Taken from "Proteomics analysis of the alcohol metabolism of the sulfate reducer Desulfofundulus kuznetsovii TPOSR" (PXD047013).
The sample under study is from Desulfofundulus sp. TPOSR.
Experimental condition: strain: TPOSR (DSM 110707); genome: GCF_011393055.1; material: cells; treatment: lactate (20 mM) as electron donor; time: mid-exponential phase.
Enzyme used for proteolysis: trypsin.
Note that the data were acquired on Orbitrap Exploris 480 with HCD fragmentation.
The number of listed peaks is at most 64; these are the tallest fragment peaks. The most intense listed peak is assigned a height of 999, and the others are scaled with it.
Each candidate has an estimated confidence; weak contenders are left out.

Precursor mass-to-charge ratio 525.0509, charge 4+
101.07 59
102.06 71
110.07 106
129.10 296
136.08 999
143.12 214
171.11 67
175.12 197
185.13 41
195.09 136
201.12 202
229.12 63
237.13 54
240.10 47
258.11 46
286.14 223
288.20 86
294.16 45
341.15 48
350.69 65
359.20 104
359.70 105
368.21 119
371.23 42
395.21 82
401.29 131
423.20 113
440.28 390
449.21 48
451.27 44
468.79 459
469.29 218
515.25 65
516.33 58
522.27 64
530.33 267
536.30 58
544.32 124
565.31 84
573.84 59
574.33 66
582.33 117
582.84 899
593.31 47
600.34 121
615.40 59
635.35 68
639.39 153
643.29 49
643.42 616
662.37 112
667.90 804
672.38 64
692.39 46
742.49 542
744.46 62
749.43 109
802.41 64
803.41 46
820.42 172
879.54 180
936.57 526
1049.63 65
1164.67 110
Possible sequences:
  LKEQTYGIDIGHVLEIIR	99%
Modifications: none; Precursor error: +5.5 ppm; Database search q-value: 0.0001; Protein: CheW protein (SAMN02745219_02755, A0A1M6K151); Protein positions: 16-33
Fragment ions: Imm-Y (136.08), y10^2+ (582.84), y12^2+ (667.90), y5 (643.42), y6 (742.49), y8 (936.57), y8^2+ (468.79), y7^2+ (440.28), y4 (530.33), internal GID (286.14), internal GI-28 (143.12), internal ID-28 (201.12), y1 (175.12), y7 (879.54), b7 (820.42), y11^2+ (639.39), internal GH (195.09), y3 (401.29), b5 (600.34), b5-18 (582.33), internal DIGH (423.20), y10 (1164.67), y13^2+ (749.43), Imm-H (110.07), y2 (288.20), Imm-E (102.06), internal GI (171.11), y10-17^2+ (574.33), y9 (1049.63), b7-18 (802.41), internal ID (229.12), y10-18^2+ (573.84), Imm-Q (101.07), internal YGID (449.21), internal EQ-18 (240.10), b7-17 (803.41), internal EQ (258.11), internal GHV (294.16), b3 (371.23)